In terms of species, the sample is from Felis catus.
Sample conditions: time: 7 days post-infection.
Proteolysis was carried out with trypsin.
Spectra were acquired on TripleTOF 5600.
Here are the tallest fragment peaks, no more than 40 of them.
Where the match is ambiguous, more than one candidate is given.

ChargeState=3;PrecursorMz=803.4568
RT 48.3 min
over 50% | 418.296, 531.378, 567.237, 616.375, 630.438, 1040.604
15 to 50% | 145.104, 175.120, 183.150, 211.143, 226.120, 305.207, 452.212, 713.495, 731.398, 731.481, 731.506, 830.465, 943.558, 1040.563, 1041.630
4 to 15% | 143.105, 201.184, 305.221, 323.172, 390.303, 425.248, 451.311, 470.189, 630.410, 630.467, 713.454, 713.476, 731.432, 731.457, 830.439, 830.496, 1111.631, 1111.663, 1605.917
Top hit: (itraq8)-ILVTPPQEDAPLVDITNIR, 99%
Molecular formula: C101[13C]7H182N27[15N]O33 | Calculated mass: 2407.3629 Da | Source protein: Transketolase (TKT, A0ABI7YVR3) | Species: Felis catus | Order not fixed by the main ion series: P5-D9, I15-I18
Assignments: 175.120 y1, 616.375 y5, 731.398 y6, 830.465 y7, 943.558 y8, 1040.604 y9, 1111.663 y10, 418.296 b1, 531.378 b2, 630.438 b3, 731.506 b4, 830.439 y15-H2O 2+, 713.495 b4-H2O, 390.303 a1, 183.150 int(PL-CO), 211.143 int(PL), 226.120 int(PQ), 323.172 int(PPQ), 452.212 int(PPQE), 470.189 int(PQED), 567.237 int(PPQED)